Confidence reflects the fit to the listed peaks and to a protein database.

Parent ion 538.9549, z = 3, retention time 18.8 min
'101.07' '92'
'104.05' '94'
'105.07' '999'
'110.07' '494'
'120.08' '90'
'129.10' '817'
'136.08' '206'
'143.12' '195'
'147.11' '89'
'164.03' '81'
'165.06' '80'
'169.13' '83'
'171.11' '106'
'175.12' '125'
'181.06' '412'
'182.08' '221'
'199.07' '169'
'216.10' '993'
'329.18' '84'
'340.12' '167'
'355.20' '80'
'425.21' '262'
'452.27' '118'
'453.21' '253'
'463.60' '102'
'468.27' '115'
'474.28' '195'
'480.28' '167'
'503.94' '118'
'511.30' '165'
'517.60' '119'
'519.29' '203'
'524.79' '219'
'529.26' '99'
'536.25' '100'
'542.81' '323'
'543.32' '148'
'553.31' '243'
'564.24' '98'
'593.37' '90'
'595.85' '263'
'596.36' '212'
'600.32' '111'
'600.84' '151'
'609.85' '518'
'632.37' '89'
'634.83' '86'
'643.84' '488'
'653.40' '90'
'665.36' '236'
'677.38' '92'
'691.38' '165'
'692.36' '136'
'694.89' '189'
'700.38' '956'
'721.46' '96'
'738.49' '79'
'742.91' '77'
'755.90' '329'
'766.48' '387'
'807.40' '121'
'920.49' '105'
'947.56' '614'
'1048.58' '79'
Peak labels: Q immonium = 101.07, H immonium = 110.07, Y immonium = 136.08, y1 = 182.08, b2-NH3 = 199.07, b2 = 216.10, b3 = 329.18, internal SDH = 340.12, internal PEK = 355.20, internal LSDH = 453.21, y8^2 = 474.28, y4 = 480.28, y9^2 = 542.81, y5 = 593.37, y10^2 = 600.32, y11-H2O^2 = 634.83, y11^2 = 643.84, internal PEKLKG = 653.40, y12-H2O^2 = 691.38, y12^2 = 700.38, y6 = 721.46, y13-NH3^2 = 755.90, y8 = 947.56
Interpretation: SQLSDHPEKLKGIY
Confidence in the match: firm, 99%
Molecular formula: C72H115N19O23
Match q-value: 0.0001
Source protein: Acyl-CoA synthetase (AMP-forming)/AMP-acid ligase II-like protein (Amuc_2161, B2UPU0)
Protein's organism: Akkermansia muciniphila
Precursor neutral mass: 1613.843 Da
Order not shown by the fragments: S1-Q2, P7-E8, K11-I13

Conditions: Biological source: Akkermansia muciniphila ATCC BAA-835. Sample conditions: strain: MucT (ATCC BAA-835); material: cells; medium: basal medium; treatment: vehicle control; time: 21 h. The digestion used trypsin. Fragmentation by HCD; spectra measured on Orbitrap Exploris 480.